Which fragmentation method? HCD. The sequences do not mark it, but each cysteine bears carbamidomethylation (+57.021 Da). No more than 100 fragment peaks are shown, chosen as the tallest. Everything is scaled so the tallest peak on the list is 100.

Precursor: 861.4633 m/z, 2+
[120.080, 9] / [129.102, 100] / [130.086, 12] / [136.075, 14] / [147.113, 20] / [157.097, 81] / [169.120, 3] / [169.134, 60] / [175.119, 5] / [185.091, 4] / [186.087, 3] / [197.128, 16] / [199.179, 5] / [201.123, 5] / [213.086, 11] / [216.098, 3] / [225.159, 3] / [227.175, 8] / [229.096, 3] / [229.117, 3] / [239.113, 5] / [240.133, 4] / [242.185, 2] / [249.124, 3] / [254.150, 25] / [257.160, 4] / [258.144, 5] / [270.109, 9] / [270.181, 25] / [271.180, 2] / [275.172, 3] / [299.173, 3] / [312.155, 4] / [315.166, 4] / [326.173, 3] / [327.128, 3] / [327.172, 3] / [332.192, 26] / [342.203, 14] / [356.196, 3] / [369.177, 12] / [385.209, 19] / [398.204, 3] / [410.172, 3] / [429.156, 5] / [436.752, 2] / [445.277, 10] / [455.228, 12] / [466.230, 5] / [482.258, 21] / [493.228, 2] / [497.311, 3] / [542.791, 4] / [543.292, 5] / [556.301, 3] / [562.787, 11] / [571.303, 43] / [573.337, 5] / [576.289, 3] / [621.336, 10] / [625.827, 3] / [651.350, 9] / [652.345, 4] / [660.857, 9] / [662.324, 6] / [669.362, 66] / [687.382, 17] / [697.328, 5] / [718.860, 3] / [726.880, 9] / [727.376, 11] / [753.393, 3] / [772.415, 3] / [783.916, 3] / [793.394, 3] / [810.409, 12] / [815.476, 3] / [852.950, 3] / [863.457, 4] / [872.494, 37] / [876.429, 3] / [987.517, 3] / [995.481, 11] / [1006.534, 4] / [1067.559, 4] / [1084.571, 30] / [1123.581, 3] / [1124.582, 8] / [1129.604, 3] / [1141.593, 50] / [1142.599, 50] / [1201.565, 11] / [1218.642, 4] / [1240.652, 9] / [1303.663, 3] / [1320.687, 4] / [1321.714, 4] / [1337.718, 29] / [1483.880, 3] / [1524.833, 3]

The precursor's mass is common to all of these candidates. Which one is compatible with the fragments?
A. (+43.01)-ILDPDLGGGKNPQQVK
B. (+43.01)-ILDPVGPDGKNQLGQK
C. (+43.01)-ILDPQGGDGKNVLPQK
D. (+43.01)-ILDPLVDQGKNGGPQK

B ((+43.01)-ILDPVGPDGKNQLGQK). Count of matched b and y ions: 10 for A, 22 for B, 10 for C and 10 for D.

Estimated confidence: 99%
Fragment assignments: 129.10: a1+; 130.09: y1-NH3+; 147.11: y1+; 157.10: b1+; 169.13: internal-PV-CO; 185.09: internal-DP-CO; 186.09: internal-GQ; 197.13: internal-PV; 201.12: internal-LD-CO; 213.09: internal-DP; 229.12: internal-LD; 242.19: a2+; 254.15: internal-PVG; 257.16: y2-H2O+; 258.14: y2-NH3+; 270.11: internal-GPD; 270.18: b2+; 275.17: y2+; 299.17: internal-QLG; 312.16: internal-DPV; 315.17: y3-NH3+; 326.17: internal-LDP; 327.13: internal-GPDG; 332.19: y3+; 369.18: internal-DPVG; 385.21: b3+; 398.20: internal-PDGK; 436.75: y8++; 445.28: y4+; 466.23: internal-PVGPD; 482.26: b4+; 542.79: y10++; 543.29: y10++ M+1; 556.30: y5-NH3+; 562.79: y11-NH3++; 571.30: y11++; 573.34: y5+; 660.86: y13-NH3++; 669.36: y13++; 687.38: y6+; 726.88: y14++; 727.38: y14++ M+1; 815.48: y7+; 852.95: precursor-NH3++; 872.49: y8+; 987.52: y9+; 1067.56: y10-NH3+; 1084.57: y10+; 1123.58: y11-H2O+; 1124.58: y11-NH3+; 1141.59: y11+; 1142.60: y11+ M+1; 1240.65: y12+; 1320.69: y13-NH3+; 1337.72: y13+